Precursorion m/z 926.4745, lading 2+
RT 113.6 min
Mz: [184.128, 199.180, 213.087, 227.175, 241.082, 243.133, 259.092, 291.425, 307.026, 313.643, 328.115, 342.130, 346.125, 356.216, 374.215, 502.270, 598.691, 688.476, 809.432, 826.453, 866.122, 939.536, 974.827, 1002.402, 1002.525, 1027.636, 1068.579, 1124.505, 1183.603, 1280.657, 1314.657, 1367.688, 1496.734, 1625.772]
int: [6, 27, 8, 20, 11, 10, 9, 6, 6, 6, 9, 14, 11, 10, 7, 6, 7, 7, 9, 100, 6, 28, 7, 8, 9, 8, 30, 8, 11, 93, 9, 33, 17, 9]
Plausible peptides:
#1 LLEESPDELPNLQQAR (secure)
PTMs: none; Formula: C79H130N22O29; Monoisotopic mass: 1850.9374 Da; Precursor mass error: -1.6 ppm; Bonds covered: 10 of 15; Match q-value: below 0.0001; Source protein: Uroporphyrinogen-III synthase (hemD, Q8KCJ3); Order taken from the database: P10-L12, Q14-R16
Assignments:
m/z 199.180: a2
m/z 213.087: internal-PD
m/z 227.175: b2
m/z 241.082: internal-EE-H2O
m/z 243.133: internal-LE
m/z 259.092: internal-EE
m/z 328.115: internal-EES-H2O
m/z 342.130: internal-PDE
m/z 346.125: internal-EES
m/z 356.216: b3
m/z 374.215: y3
m/z 502.270: y4
m/z 809.432: y7-NH3
m/z 826.453: y7
m/z 939.536: y8
m/z 1068.579: y9
m/z 1183.603: y10
m/z 1280.657: y11
m/z 1367.688: y12
m/z 1496.734: y13
m/z 1625.772: y14

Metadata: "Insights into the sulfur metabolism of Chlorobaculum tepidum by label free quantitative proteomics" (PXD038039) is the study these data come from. The sample was taken from Chlorobaculum tepidum TLS. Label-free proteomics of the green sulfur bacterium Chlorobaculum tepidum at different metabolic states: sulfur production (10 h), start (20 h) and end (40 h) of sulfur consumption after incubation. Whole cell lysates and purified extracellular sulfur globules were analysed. Conditions of this sample: material: whole cell lysate; time: 40 hours post incubation. Digest: trypsin. The fragmentation method was HCD.